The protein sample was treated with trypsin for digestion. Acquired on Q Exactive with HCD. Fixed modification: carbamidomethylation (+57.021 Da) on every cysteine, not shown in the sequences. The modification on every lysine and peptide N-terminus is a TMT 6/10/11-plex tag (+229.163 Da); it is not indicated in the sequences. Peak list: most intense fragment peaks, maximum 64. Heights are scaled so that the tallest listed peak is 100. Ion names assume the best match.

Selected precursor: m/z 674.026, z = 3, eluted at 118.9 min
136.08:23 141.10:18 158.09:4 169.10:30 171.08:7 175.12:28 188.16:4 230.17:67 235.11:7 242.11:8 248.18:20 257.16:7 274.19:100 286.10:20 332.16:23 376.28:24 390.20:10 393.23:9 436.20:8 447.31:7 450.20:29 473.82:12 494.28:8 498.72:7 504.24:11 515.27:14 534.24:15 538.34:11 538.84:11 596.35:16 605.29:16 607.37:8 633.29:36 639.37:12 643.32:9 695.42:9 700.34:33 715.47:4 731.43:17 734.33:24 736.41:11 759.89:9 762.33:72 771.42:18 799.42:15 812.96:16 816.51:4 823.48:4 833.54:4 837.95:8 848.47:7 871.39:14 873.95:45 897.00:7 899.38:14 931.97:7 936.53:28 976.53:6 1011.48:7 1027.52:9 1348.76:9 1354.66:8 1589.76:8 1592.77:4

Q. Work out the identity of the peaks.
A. 175.12 = y1+; 274.19 = y2+; 1027.52 = y9+; 393.23 = b1+; 494.28 = b2+; 607.37 = b3+; 736.41 = b4+; 759.89 = b11++; 873.95 = b13++; 158.09 = y1-NH3+; 257.16 = y2-NH3+; 976.53 = b6-NH3+; 136.08 = Y immonium; 230.17 = tag ion

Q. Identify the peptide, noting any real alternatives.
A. YTLETRPNQEGIDVR
Confidence in the match: high, 99%
Alternative assignments: none in contention
Another precursor seems to contribute: CNEEHPAYLASDEITTVRK, charge 4, m/z 673.60; its peaks: 376.28 = y1+; 504.24 = b2+; 633.29 = b3+; 762.33 = b4+; 833.54 = y5+; 899.38 = b5+; 1348.76 = y10+